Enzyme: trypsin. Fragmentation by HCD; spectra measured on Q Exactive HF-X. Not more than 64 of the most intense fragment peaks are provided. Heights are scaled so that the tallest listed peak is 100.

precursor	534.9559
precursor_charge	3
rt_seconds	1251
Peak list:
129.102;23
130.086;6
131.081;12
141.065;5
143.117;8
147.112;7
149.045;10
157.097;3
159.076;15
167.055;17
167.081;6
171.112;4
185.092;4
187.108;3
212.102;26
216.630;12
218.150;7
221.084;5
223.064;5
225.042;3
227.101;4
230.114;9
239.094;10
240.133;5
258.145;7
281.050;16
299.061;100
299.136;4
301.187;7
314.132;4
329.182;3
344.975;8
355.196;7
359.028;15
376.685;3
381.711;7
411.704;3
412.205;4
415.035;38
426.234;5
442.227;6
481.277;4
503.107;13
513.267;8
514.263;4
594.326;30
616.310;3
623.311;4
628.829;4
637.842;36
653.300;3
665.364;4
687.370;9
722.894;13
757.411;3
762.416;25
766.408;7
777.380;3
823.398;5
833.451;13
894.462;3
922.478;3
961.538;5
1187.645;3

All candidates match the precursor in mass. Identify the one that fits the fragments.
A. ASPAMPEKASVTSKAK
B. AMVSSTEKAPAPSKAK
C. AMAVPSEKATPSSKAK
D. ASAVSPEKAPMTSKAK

ASAVSPEKAPMTSKAK, listed as D.

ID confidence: 0.99
Labelled peaks: 129.10: y(1)-H2O, 130.09: y(1)-NH3, 131.08: a(2), 141.07: b(2)-H2O, 147.11: y(1), 159.08: b(2), 212.10: b(3)-H2O, 218.15: y(2), 230.11: b(3), 240.13: internal-SAV-H2O, 258.15: internal-SAV, 301.19: a(4), 314.13: internal-SPE, 329.18: b(4), 355.20: internal-PEK, 381.71: y(7)++, 426.23: internal-PEKA, 442.23: internal-SPEK, 481.28: y(9)++, 513.27: b(6), 594.33: y(11)++, 616.31: internal-PMTSKA, 637.84: y(12)++, 665.36: y(6), 687.37: y(13)++, 722.89: y(14)++, 757.41: y(15)-H2O++, 762.42: y(7), 766.41: y(15)++, 833.45: y(8), 1187.65: y(11)